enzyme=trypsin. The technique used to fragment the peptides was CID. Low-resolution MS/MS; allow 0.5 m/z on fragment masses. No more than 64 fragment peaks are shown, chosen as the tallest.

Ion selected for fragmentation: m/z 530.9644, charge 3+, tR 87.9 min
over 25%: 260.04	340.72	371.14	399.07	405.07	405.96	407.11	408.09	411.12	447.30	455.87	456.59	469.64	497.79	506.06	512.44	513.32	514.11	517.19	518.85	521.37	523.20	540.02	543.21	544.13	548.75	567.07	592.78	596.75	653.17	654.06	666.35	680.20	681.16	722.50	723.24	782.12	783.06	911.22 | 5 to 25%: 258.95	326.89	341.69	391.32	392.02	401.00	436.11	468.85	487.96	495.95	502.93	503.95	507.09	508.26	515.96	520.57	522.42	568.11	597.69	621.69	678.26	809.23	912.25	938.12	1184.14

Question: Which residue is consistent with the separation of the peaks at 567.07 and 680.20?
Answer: A gap of 113.13 fits leucine or isoleucine (L/I), residue mass 113.08.

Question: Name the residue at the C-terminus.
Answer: K (lysine).

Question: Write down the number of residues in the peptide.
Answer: Length: 14 residues.

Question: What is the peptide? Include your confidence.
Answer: IGDIPAIEEFVFLK, probability 0.99

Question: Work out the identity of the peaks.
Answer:
  592.78 b(11)++
  782.12 y(6)
  407.11 y(3)
  723.24 b(13)++
  567.07 b(6)
  399.07 b(4)
  512.44 y(8)++
  680.20 b(7)
  506.06 y(4)
  666.35 b(12)++
  340.72 b(7)++
  653.17 y(5)
  911.22 y(7)
  469.64 b(9)++
  405.07 b(8)++
  783.06 y(6) isotope
  543.21 b(10)++
  654.06 y(5) isotope
  455.87 y(7)++
  596.75 y(10)++
  260.04 y(2)
  938.12 b(9)
  568.11 b(6) isotope
  495.95 b(5)
  912.25 y(7) isotope
  507.09 y(4) isotope
  809.23 b(8)

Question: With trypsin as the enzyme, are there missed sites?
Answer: Missed sites: 0.

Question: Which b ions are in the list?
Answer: b4, b5, b6, b7, b8, b9, b10, b11, b12 and b13.